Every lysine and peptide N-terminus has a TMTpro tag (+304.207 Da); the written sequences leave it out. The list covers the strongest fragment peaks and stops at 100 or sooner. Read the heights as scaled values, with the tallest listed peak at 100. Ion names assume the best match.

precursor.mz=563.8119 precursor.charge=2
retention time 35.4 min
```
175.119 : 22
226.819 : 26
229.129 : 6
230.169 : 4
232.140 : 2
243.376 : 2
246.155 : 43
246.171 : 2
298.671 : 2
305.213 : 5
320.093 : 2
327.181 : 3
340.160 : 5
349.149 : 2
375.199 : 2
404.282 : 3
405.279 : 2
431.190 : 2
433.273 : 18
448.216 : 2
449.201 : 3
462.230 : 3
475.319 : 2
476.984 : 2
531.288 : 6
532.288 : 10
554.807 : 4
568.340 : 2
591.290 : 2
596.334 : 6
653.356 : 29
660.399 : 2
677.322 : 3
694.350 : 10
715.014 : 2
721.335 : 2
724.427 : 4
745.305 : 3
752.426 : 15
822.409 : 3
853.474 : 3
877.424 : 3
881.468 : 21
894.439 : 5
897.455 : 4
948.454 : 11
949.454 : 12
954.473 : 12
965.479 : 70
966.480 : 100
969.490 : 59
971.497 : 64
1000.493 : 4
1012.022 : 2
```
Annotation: 175.119 = y1, 246.155 = y2, 375.199 = y3, 531.288 = y5, 694.350 = y6, 433.273 = b1, 596.334 = b2, 653.356 = b3, 752.426 = b4, 881.468 = b5, 229.129 = y2-NH3, 677.322 = y6-NH3, 405.279 = a1, 568.340 = a2, 724.427 = a4, 853.474 = a5, 554.807 = prec-H2O 2+, 449.201 = internal YGVE, 305.213 = intact tag
Possible peptides:
1) QYGVEAR: 99%
Calculated monoisotopic mass: 1125.6103 Da
Precursor error: -0.9 ppm
Cleavages seen: 6 of 6
Observed mass: 1125.609 Da

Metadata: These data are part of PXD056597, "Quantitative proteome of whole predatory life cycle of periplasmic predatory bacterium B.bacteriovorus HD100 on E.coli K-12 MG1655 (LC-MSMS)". Derived from Bdellovibrio bacteriovorus HD100. Experimental condition: strain: HD100 and K-12 MG1655; material: cell pellet; genotype: wild type; medium: Ca/HEPES buffer. Protease used: trypsin. Instrument of acquisition: Orbitrap Fusion Lumos.